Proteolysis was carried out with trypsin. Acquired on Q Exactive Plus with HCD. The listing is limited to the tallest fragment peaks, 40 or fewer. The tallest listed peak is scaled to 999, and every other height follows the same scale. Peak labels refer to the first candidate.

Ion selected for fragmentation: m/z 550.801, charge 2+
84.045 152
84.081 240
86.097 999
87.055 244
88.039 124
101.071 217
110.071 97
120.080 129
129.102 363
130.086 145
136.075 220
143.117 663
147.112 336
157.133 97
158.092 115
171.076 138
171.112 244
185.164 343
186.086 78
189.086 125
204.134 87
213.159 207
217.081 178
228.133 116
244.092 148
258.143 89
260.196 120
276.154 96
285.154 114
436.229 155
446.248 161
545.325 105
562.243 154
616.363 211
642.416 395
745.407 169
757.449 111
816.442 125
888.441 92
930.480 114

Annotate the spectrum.
147.112 = y(1) +K; 276.154 = y(2) +E; 545.325 = y(5) +VGL; 616.363 = y(6) +A; 745.407 = y(7) +E; 816.442 = y(8) +A; 930.480 = y(9) +N; 171.112 = b(2) +GL; 285.154 = b(3) +N; 129.102 = y(1)-H2O; 130.086 = y(1)-NH3; 258.143 = y(2)-H2O; 143.117 = a(2); 158.092 = int(NA-CO); 186.086 = int(NA); 228.133 = int(LN); 84.045 = immonium E-H2O; 84.081 = immonium K-NH3; 86.097 = immonium L/I; 87.055 = immonium N

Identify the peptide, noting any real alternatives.
GLNAEAVGLEK (0.99)

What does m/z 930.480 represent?
The ion y(9) gives the peak at m/z 930.480; it corresponds to the last 9 residues (NAEAVGLEK), charge 1+.

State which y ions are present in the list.
y1, y2, y5, y6, y7, y8 and y9.

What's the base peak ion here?
m/z 86.097: immonium L/I, the immonium ion of leucine or isoleucine.

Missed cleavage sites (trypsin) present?
The peptide contains none.